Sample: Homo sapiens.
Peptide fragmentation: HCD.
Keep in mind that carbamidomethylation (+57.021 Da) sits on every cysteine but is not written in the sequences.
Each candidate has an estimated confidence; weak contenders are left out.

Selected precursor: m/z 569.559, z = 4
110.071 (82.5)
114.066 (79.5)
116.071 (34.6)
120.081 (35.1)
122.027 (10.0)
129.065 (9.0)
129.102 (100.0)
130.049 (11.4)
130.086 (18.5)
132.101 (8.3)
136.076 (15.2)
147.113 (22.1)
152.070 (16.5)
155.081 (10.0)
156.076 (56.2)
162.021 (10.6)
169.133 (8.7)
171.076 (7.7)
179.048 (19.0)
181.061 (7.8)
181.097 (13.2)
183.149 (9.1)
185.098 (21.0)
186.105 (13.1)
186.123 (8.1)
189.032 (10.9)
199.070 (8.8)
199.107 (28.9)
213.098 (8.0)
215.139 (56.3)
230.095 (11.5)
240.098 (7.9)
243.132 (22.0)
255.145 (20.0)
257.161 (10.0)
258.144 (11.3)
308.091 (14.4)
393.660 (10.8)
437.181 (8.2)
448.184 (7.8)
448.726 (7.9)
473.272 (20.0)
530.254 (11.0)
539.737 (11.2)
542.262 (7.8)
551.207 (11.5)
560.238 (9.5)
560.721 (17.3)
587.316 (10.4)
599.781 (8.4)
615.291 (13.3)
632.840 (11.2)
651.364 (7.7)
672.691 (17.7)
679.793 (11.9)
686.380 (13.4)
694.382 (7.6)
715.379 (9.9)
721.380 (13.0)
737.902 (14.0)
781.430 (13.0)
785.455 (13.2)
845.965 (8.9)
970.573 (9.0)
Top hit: IEQNTKSPLFM(+15.99)GKVVNPTQK (99%)
Modified residues: oxidation on M11
Molecular formula: C100H167N27O31S
Theoretical neutral mass: 2274.2042 Da
Backbone bonds with an ion: 11 of 19
Taxon: Homo sapiens
Precursor neutral mass: 2274.207 Da
Residues the ladder does not order: Q3-K6, P8-L9, F10-M11, G12-K13, P17-Q19
Labelled peaks:
* 120.081 = immonium F
* 129.102 = y1-18
* 130.086 = y1-17
* 147.113 = y1
* 215.139 = a2
* 243.132 = b2
* 257.161 = y2-18
* 258.144 = y2-17
* 473.272 = y4
* 587.316 = y5
* 632.840 = y11^2+
* 686.380 = y6
* 721.380 = y19^3+
* 737.902 = y13^2+
* 781.430 = y14^2+
* 785.455 = y7
* 970.573 = y9